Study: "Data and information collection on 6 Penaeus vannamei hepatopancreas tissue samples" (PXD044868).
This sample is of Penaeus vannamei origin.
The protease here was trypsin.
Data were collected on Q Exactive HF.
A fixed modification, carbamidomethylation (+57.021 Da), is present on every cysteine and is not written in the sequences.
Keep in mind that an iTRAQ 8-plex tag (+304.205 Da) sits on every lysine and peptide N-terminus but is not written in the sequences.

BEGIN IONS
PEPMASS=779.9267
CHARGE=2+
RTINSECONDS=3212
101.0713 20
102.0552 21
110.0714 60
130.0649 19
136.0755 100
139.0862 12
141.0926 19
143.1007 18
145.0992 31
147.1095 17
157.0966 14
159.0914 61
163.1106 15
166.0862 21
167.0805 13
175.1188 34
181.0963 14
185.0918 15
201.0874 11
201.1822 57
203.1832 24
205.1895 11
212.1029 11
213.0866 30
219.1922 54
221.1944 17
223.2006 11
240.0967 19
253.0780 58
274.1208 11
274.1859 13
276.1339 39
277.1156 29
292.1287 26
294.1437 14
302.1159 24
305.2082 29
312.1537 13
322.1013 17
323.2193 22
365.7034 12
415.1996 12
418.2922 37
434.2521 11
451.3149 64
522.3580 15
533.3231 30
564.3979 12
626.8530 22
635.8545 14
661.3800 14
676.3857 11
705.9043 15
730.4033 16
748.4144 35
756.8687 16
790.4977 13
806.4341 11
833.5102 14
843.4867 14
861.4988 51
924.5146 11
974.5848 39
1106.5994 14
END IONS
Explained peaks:
y1 166.0862
y2 294.1437
b1 418.2922
b2 533.3231
b3 661.3800
b4 748.4144
b5 861.4988
b6 974.5848
y2-H2O 276.1339
y2-NH3 277.1156
b4-H2O 730.4033
b5-H2O 843.4867
Q immonium 101.0713
Y immonium 136.0755
Potential peptides:
* LDQSLIYQQF: confident
Modifications: only the fixed ones; Elemental formula: C65[13C]7H111N16[15N]O21; Monoisotopic mass: 1557.8346 Da; Precursor error: +2.7 ppm; Share of listed intensity explained: 30%; Bonds covered: 8 of 9; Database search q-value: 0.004; Specificity: one end was not made by the enzyme